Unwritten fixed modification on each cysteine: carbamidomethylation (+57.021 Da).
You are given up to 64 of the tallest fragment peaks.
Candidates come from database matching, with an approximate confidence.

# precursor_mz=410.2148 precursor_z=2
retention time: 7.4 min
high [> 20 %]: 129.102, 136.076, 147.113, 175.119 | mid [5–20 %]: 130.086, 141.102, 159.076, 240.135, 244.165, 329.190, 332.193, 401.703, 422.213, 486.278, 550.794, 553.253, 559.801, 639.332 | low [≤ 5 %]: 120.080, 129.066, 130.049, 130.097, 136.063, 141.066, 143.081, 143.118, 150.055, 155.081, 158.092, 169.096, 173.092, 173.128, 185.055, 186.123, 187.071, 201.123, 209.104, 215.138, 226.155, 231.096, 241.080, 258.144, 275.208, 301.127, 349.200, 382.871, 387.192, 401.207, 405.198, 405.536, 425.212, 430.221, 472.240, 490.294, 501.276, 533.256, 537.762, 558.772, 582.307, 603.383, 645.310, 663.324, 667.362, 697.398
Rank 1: KEASEQK, probability 65%
Neutral mass: 818.415 Da
Identified fragments: y1-H2O 129.102; y1 147.113; y1-NH3 130.086; b2-H2O 240.135; p-NH3++ 401.703; b2 258.144; y3-NH3 387.192; p-H2O++ 401.207

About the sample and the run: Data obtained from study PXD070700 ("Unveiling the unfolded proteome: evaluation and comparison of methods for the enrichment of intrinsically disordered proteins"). The sample comes from Homo sapiens. Sample conditions: strain: MDA-MB-231; material: cells; health: breast adenocarcinoma; medium: DMEM with 10% fetal bovine serum. Protease for the digest: trypsin. Mass spectrometer: Orbitrap Exploris 240. Fragmentation method: HCD.